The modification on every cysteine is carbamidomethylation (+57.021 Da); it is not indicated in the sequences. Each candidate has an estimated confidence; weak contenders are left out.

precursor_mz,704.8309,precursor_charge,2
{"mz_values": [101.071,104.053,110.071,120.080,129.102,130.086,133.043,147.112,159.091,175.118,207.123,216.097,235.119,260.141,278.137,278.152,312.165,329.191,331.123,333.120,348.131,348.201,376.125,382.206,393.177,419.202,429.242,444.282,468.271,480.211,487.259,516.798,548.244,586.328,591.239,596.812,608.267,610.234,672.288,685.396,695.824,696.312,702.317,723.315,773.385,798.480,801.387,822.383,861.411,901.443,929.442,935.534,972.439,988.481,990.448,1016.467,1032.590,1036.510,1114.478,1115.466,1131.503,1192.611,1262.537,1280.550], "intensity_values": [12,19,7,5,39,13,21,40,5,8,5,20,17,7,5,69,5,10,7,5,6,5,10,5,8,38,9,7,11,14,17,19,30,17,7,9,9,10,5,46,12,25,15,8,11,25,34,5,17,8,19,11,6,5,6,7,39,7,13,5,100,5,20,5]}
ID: RFDEPGVQSDMK
Reliability: 99%
Formula: C59H93N17O21S
Theoretical neutral mass: 1407.6453 Da
Mass error: +1.4 ppm
Explained intensity: 62%
Backbone bonds with an ion: 8 of 11
Measured neutral mass: 1407.647 Da
Order taken from the database: R1-D3, P5-G6
Assignments: 147.112 (y1), 278.152 (y2), 393.177 (y3), 480.211 (y4), 608.267 (y5), 861.411 (y8), 990.448 (y9), 419.202 (b3), 548.244 (b4), 702.317 (b6), 801.387 (b7), 929.442 (b8), 1016.467 (b9), 1131.503 (b10), 1262.537 (b11), 129.102 (y1-H2O), 130.086 (y1-NH3), 260.141 (y2-H2O), 591.239 (y5-NH3), 972.439 (y9-H2O), 1114.478 (b10-NH3), 773.385 (a7), 901.443 (a8), 988.481 (a9), 695.824 (precursor-H2O++), 696.312 (precursor-NH3++), 331.123 (QSD internal), 382.206 (PGVQ internal), 101.071 (imm(Q)), 104.053 (imm(M)), 120.080 (imm(F))
Another precursor seems to contribute: TNCPHIVVGTPGR (2+), giving 175.118 (y1), 216.097 (b2), 329.191 (y3), 376.125 (b3), 487.259 (y5), 586.328 (y6), 610.234 (b5), 685.396 (y7), 798.480 (y8), 822.383 (b7), 935.534 (y9), 1032.590 (y10), 1192.611 (y11)

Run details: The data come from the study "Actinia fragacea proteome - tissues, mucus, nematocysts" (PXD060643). Source organism: Actinia fragacea. Recorded for this sample: material: nematocysts; extract: SDT buffer protein extract, trypsin digest. Proteolytic enzyme: trypsin. Recorded on Q Exactive HF.